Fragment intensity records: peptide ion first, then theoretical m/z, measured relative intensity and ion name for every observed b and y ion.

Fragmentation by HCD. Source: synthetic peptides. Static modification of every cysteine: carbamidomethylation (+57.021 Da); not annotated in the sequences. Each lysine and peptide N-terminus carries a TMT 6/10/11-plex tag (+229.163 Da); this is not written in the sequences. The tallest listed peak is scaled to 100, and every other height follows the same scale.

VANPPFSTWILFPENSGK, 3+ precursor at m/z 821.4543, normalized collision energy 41
```text
329.239 <10> = b1
376.276 <11> = y1
400.276 <15> = b2
430.737 <7> = y6++
433.297 <17> = y2
514.319 <100> = b3
520.329 <19> = y3
611.371 <10> = b4
617.356 <3> = y9++
634.372 <28> = y4
763.415 <12> = y5
855.493 <13> = b6
860.468 <66> = y6
942.525 <9> = b7
1007.536 <14> = y7
1043.572 <18> = b8
1120.620 <5> = y8
```

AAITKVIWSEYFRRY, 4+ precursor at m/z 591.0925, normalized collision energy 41
```text
301.207 <14> = b1
321.180 <19> = y4++
338.182 <4> = y2
372.244 <25> = b2
402.711 <25> = y5++
472.321 <100> = b5++
485.328 <17> = b3
521.855 <75> = b6++
578.397 <47> = b7++
586.376 <6> = b4
603.788 <4> = y8++
660.330 <4> = y9++
671.437 <11> = b8++
675.396 <5> = b13+++
687.721 <9> = y14+++
714.953 <8> = b9++
779.474 <10> = b10++
804.415 <4> = y5
1206.569 <3> = y8
```

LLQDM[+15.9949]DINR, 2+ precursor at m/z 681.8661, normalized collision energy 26
```text
175.119 <27> = y1
289.162 <7> = y2
343.254 <40> = b1
402.246 <100> = y3
456.338 <23> = b2
517.273 <5> = y4
584.397 <15> = b3
664.308 <53> = y5
699.424 <95> = b4
779.335 <7> = y6
846.459 <4> = b5
907.394 <10> = y7
961.486 <51> = b6
1020.478 <22> = y8
1074.570 <9> = b7
1188.613 <11> = b8
```

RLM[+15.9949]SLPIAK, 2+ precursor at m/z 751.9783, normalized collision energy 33
```text
376.276 <100> = y1
386.271 <51> = b1
447.313 <48> = y2
499.355 <8> = b2
657.450 <75> = y4
733.423 <15> = b4
770.534 <31> = y5
846.507 <19> = b5
857.566 <14> = y6
1004.601 <5> = y7
1056.644 <8> = b7
1117.685 <11> = y8
1127.681 <10> = b8
```

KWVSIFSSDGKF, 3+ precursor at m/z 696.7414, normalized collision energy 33
```text
294.218 <3> = b1++
387.257 <7> = b2++
436.792 <15> = b3++
480.308 <22> = b4++
523.344 <6> = y2
536.850 <17> = b5++
580.366 <14> = y3
587.428 <2> = b1
610.384 <15> = b6++
653.900 <7> = b7++
695.393 <5> = y4
697.416 <100> = b8++
754.929 <9> = b9++
782.425 <7> = y5
783.440 <3> = b10++
869.457 <10> = y6
872.576 <1> = b3
959.608 <2> = b4
1016.525 <8> = y7
1072.692 <1> = b5
1129.609 <1> = y8
1216.641 <4> = y9
```

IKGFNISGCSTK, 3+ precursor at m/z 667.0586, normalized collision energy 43
```text
343.254 <26> = b1
350.760 <8> = b2++
376.276 <43> = y1
379.270 <15> = b3++
452.805 <28> = b4++
477.323 <26> = y2
509.826 <100> = b5++
564.355 <30> = y3
566.368 <11> = b6++
609.884 <9> = b7++
638.395 <4> = b8++
700.512 <8> = b2
724.386 <12> = y4
757.534 <5> = b3
781.408 <22> = y5
828.961 <3> = y11++
868.440 <31> = y6
904.602 <4> = b4
981.524 <5> = y7
1018.645 <12> = b5
1095.567 <2> = y8
1131.729 <2> = b6
1218.761 <1> = b7
1299.656 <3> = y10
```

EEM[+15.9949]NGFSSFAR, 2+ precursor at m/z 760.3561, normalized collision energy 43
```text
175.119 <100> = y1
246.156 <16> = y2
359.213 <79> = b1
393.224 <17> = y3
480.257 <18> = y4
488.255 <53> = b2
567.289 <9> = y5
635.291 <4> = b3
714.357 <8> = y6
771.378 <12> = y7
806.355 <7> = b5
885.421 <16> = y8
```

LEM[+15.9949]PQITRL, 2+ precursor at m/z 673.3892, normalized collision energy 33
```text
343.254 <50> = b1
472.297 <100> = b2
607.842 <100> = b8++
619.332 <50> = b3
```

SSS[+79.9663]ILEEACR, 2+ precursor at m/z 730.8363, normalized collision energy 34
```text
175.119 <93> = y1
317.202 <63> = b1
335.150 <19> = y2
404.234 <36> = b2
406.187 <100> = y3
535.229 <71> = y4
571.233 <3> = b3
664.272 <23> = y5
684.317 <5> = b4
777.356 <33> = y6
797.401 <13> = b5
890.440 <35> = y7
926.443 <9> = b6
1055.486 <5> = b7
```

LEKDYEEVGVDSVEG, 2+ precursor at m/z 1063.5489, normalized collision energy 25
```text
205.082 <2> = y2
304.150 <2> = y3
343.254 <3> = b1
472.297 <4> = b2
506.209 <2> = y5
662.299 <4> = y7
683.369 <18> = b7++
732.903 <27> = b8++
761.414 <22> = b9++
810.948 <44> = b10++
829.555 <2> = b3
868.461 <100> = b11++
890.410 <2> = y9
911.977 <61> = b12++
944.582 <15> = b4
961.512 <64> = b13++
1026.033 <79> = b14++
1107.645 <2> = b5
1182.516 <3> = y11
1236.688 <5> = b6
1365.730 <6> = b7
1464.799 <9> = b8
1521.820 <1> = b9
1620.889 <3> = b10
```

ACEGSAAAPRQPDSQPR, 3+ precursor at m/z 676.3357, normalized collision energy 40
```text
175.119 <16> = y1
272.172 <18> = y2
301.207 <13> = b1
350.175 <1> = y6++
400.230 <3> = y3
461.238 <11> = b2
487.262 <100> = y4
540.781 <8> = y9++
576.299 <3> = y10++
590.281 <10> = b3
600.803 <13> = b10++
602.289 <5> = y5
611.818 <3> = y11++
647.302 <12> = b4
664.833 <5> = b11++
690.853 <2> = y13++
699.342 <34> = y6
719.363 <14> = y14++
734.334 <24> = b5
770.872 <55> = b13++
783.885 <5> = y15++
805.371 <39> = b6
814.388 <11> = b14++
827.401 <13> = y7
863.900 <10> = y16++
876.408 <36> = b7
878.418 <16> = b15++
926.944 <9> = b16++
947.445 <28> = b8
1080.554 <3> = y9
```

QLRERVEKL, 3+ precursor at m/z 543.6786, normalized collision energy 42
```text
132.102 <5> = y1
314.211 <10> = b3++
358.229 <44> = b1
359.239 <8> = y4++
437.290 <29> = y5++
456.782 <22> = b5++
471.313 <22> = b2
489.360 <51> = y2
501.811 <19> = y6++
506.317 <100> = b6++
570.838 <27> = b7++
579.861 <20> = y7++
618.402 <42> = y3
636.404 <12> = y8++
717.471 <47> = y4
756.457 <12> = b4
```